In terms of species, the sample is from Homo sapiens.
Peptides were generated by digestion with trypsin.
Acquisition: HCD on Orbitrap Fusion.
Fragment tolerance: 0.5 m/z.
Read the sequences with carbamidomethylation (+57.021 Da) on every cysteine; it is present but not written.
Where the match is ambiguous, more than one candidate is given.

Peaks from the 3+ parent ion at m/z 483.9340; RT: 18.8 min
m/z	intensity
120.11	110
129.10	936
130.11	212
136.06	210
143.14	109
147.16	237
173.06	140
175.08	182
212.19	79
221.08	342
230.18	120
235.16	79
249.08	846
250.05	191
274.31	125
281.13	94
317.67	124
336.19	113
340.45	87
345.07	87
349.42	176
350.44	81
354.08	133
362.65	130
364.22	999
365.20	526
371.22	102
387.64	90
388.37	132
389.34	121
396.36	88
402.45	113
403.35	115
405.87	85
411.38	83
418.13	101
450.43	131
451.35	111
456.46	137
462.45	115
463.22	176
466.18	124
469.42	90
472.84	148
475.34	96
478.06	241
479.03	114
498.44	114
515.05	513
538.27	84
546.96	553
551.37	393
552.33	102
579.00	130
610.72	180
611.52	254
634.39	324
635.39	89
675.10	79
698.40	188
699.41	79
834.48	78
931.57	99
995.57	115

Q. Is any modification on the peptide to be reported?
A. Modified: yes (oxidation on M8).

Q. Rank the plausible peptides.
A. TKKPPSLM(+15.99)YNVR (confident, 99%)

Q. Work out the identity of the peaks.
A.
y1	175.08
y2	274.31
y3	388.37
y4	551.37
y5	698.40
y8	995.57
y8^2	498.44
y9^2	546.96
y11^2	675.10
b2	230.18
y3-17	371.22
b2-18	212.19
prec-18^3	478.06
immonium Y	136.06
y5 M+1	699.41

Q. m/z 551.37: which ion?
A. What appears at m/z 551.37 is y4, namely the last 4 residues (YNVR), charge 1+.